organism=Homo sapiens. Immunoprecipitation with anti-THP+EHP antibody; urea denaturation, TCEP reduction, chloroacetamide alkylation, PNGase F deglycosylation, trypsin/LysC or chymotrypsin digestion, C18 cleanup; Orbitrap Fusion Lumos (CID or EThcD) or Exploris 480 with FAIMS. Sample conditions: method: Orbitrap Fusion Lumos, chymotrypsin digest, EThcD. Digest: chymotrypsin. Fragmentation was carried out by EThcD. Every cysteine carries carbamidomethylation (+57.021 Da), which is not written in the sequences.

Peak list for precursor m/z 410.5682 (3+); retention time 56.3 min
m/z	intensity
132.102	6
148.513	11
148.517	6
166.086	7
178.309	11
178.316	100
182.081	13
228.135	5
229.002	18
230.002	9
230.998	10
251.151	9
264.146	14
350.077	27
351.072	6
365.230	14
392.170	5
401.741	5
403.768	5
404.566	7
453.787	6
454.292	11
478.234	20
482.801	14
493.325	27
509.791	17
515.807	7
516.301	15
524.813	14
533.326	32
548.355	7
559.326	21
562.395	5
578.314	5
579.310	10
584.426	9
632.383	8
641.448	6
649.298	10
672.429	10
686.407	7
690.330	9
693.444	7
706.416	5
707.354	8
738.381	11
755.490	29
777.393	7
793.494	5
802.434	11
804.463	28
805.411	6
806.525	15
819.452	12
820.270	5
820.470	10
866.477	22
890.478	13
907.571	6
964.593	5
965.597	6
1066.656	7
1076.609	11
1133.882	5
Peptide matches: {"HLPKLSITGTY": 0.99}
Modified residues: none; Calculated monoisotopic mass: 1228.6816 Da; Explained intensity: 31%; Cleavages seen: 9 of 10; Source protein: Alpha-1-antitrypsin (SERPINA1, P01009); Stretches of unproven order: L5-S6
Matched peaks:
- 182.081: y1+
- 251.151: b2+
- 365.230: c3+
- 403.768: c7++
- 404.566: p-H2O+++
- 454.292: c8++
- 482.801: c9++
- 493.325: c4+
- 515.807: b10-H2O++
- 516.301: b10-NH3++
- 524.813: b10++
- 533.326: c10++
- 693.444: c6+
- 738.381: z7+
- 806.525: c7+
- 866.477: z8+
- 907.571: c8+
- 964.593: c9+
- 965.597: c9+ 13C
- 1076.609: z10+